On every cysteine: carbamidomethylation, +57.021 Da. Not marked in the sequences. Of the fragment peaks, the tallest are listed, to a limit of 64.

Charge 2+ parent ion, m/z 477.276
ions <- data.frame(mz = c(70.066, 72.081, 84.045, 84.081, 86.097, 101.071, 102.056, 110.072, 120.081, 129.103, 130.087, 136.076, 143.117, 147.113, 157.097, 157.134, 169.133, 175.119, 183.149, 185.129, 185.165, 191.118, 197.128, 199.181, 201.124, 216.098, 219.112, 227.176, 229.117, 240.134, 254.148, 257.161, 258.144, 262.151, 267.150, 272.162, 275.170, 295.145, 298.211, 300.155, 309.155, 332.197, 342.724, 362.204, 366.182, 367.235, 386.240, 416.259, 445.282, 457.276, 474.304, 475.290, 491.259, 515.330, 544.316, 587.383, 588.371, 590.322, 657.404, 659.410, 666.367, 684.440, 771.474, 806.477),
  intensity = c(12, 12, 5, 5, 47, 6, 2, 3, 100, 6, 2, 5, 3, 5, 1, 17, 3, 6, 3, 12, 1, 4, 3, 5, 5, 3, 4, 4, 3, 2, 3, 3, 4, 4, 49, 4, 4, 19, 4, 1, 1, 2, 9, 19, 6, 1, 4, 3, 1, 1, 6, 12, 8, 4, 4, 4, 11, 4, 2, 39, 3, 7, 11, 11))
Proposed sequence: FFALLSQK, confident
Chemical formula: C47H72N10O11
Calculated mass: 952.5382 Da
Bond coverage: 7 of 7
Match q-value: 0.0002
Ion assignments:
m/z 84.045: immonium Q-NH3
m/z 84.081: immonium K-NH3
m/z 86.097: immonium L/I
m/z 101.071: immonium Q
m/z 120.081: immonium F
m/z 129.103: y1-H2O
m/z 130.087: y1-NH3
m/z 147.113: y1
m/z 157.134: int AL-CO
m/z 185.129: int AL
m/z 191.118: int FA-CO
m/z 199.181: int LL-CO
m/z 201.124: int LS
m/z 216.098: int SQ
m/z 219.112: int FA
m/z 227.176: int LL
m/z 257.161: y2-H2O
m/z 258.144: y2-NH3
m/z 267.150: a2
m/z 275.170: y2
m/z 295.145: b2
m/z 298.211: int ALL
m/z 332.197: int FAL
m/z 362.204: y3
m/z 366.182: b3
m/z 445.282: int FALL
m/z 457.276: y4-H2O
m/z 475.290: y4
m/z 588.371: y5
m/z 659.410: y6
m/z 806.477: y7

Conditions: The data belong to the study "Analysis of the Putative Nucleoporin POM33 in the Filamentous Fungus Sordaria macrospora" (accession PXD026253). Source organism: Sordaria macrospora. Experimental condition: material: mycelium; medium: biomalt maize medium (BMM), liquid; time: 3 days growth; extract: anti-TagRFP-T pulldown, in-gel tryptic digest. Digestion was done with trypsin. The instrument used was Q Exactive HF. Fragment peaks have been charge-reduced to 1+ wherever their charge could be determined.